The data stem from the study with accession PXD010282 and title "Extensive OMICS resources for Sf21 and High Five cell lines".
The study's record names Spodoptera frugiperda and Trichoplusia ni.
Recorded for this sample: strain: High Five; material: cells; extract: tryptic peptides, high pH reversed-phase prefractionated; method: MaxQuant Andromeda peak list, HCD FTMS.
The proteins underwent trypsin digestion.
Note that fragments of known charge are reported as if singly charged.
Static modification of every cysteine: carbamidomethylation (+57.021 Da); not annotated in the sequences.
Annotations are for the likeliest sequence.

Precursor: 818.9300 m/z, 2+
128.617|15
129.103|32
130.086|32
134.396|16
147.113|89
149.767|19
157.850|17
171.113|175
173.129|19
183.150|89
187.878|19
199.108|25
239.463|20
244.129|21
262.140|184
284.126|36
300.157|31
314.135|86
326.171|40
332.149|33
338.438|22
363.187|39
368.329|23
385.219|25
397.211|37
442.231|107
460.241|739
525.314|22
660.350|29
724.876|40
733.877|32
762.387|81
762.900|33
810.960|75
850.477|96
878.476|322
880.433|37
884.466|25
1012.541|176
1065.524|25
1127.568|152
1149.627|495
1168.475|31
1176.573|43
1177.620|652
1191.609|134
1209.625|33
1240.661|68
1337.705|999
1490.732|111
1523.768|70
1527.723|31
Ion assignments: y1 +K at 147.113, y2 +D at 262.140, y3 +T at 363.187, y4 +P at 460.241, y9 at 1012.541, y10 +D at 1127.568, y11 +I at 1240.661, y12 +P at 1337.705, y13^2 +E at 733.877, y14 +G at 1523.768, y14^2 at 762.387, b2 +IG at 171.113, b3 +E at 300.157, b4 +P at 397.211, b11 at 1177.620, y1-18 at 129.103, y1-17 at 130.086, y2-18 at 244.129, y4-18 at 442.231, y12-18^2 at 660.350, y13-18^2 at 724.876, a11 at 1149.627, int PT at 199.108, int GEP at 284.126, int PTD at 314.135, int PID at 326.171
Proposed sequence: IGEPIDERGPIPTDK (confidence 0.99)
PTMs: none | Chemical formula: C71H117N19O25 | Monoisotopic mass: 1635.8468 Da | Bond coverage: 10 of 14 | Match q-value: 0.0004 | Peptide ends: one end was not made by the enzyme